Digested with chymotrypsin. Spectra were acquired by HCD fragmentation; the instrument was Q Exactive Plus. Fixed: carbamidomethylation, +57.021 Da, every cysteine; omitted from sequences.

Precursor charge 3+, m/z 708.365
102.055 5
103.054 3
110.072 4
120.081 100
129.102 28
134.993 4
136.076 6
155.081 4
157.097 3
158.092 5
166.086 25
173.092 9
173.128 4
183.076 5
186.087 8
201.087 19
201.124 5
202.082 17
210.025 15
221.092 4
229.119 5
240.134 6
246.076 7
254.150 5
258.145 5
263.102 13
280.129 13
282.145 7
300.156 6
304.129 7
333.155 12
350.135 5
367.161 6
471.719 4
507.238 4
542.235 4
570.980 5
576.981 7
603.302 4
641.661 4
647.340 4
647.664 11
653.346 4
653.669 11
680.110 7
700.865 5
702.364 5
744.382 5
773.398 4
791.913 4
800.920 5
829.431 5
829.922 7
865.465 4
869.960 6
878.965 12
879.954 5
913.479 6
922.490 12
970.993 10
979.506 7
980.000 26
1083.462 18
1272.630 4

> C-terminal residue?
Phenylalanine (F)

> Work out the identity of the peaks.
ion	m/z
y1	166.086
y2	280.129
y3	367.161
y9	922.490
b2	201.087
b3	300.156
b12	1272.630
b13^2	700.865
b14^2	744.382
b15^2	800.920
b16^2	829.431
b17^2	878.965
b19^2	979.506
y2-NH3	263.102
y3-NH3	350.135
b2-H2O	183.076
b3-H2O	282.145
b8-H2O^2	471.719
b9-H2O^2	507.238
b15-H2O^2	791.913
b17-H2O^2	869.960
b18-H2O^2	913.479
b19-NH3^2	970.993
a1	102.055
a2	173.092
precursor-H2O^3	702.364
GV-CO internal	129.102
GV internal	157.097
SI-CO internal	173.128
SI internal	201.124
SN internal	202.082
VE internal	229.119
EK-H2O internal	240.134
EK internal	258.145
imm F	120.081

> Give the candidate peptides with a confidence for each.
- EAVEKCKDAGLAKSIGVSNF, probability 99%

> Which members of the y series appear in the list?
y1, y2, y3 and y9.

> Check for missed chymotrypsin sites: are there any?
Missed sites: 1, after L11.

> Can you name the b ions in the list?
b2, b3, b12, b13, b14, b15, b16, b17 and b19.

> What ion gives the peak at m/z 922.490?
The identity of the m/z 922.490 peak is y9: the last 9 residues (AKSIGVSNF), charge 1+.